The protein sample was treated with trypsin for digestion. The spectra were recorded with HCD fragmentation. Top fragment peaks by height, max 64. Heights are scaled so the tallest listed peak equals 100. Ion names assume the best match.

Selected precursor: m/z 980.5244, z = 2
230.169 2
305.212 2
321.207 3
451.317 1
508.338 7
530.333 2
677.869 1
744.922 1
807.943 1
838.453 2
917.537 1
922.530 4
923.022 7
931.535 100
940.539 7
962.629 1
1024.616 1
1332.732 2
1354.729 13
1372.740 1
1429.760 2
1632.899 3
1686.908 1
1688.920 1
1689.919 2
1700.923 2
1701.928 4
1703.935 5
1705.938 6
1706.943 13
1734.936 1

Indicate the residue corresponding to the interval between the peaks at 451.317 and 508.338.
Delta = 57.021; match: glycine (G) (residue mass 57.021).

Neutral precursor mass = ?
1959.034 Da, where the mass equals 2 times (m/z − 1.00728).

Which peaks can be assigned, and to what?
whole tag: 305.212
y1: 451.317
y2: 508.338
b2-H3PO4: 530.333
b10-H3PO4 2+: 677.869
y11 2+: 744.922
b4: 838.453
prec-H3PO4 2+: 931.535
b7-H3PO4: 1024.616
y10: 1332.732
b10-H3PO4: 1354.729

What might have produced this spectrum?
- [TMTpro]-S[Phospho]RPLNAVSQDGK[TMTpro] - 0.99

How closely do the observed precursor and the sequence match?
The error is -4.8 ppm, given a calculated m/z of 980.5291.

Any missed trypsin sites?
Missed cleavages: none.

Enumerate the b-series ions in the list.
b4.

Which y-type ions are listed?
y1, y2, y10 and y11.